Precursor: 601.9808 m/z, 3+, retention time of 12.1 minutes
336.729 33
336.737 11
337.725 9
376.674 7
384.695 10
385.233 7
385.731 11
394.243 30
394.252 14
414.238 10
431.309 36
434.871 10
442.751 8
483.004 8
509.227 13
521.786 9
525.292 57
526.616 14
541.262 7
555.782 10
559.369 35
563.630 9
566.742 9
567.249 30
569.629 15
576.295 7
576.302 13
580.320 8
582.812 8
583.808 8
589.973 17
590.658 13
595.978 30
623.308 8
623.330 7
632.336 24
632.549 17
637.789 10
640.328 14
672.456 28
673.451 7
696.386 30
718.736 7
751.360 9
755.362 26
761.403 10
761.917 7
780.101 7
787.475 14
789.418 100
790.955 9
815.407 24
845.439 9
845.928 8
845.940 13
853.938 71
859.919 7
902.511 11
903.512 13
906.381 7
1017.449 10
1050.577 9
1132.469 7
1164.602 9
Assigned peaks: y3 = 431.309; y4 = 559.369; y5 = 672.456; y5++ = 336.729; y6 = 787.475; y6++ = 394.243; y7 = 902.511; y8++ = 525.292; y9 = 1164.602; y10++ = 632.336; y11++ = 696.386; y13++ = 789.418; y13+++ = 526.616; y14++ = 853.938; y14+++ = 569.629; b5 = 541.262; b6 = 640.328; b7 = 755.362; b9 = 1017.449; b9++ = 509.227; b10 = 1132.469; b10++ = 566.742; b13++ = 751.360; b14++ = 815.407; y6-H2O++ = 385.233; y6-NH3++ = 385.731; y7-H2O++ = 442.751; y10-H2O++ = 623.330; b6-NH3 = 623.308; precursor-H2O+++ = 595.978; internal-GEKV = 414.238
Rank 1: PEGEKVDFDDIQKKR - 99%
Modified residues: none | Molecular formula: C78H126N22O27 | Calculated mass: 1802.9163 Da | Bond coverage: 13 of 14 | Protein match: Troponin T, fast skeletal muscle (Tnnt3, Q9QZ47) | Taxon: Mus musculus | Residues the ladder does not order: G3-E4

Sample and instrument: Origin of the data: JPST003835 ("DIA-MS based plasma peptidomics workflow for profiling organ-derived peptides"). Sampled organism(s): Mus musculus. Sample conditions: material: muscle; extract: endogenous peptide extract. Digestion: none; peptides measured without protease treatment. Instrument = timsTOF HT.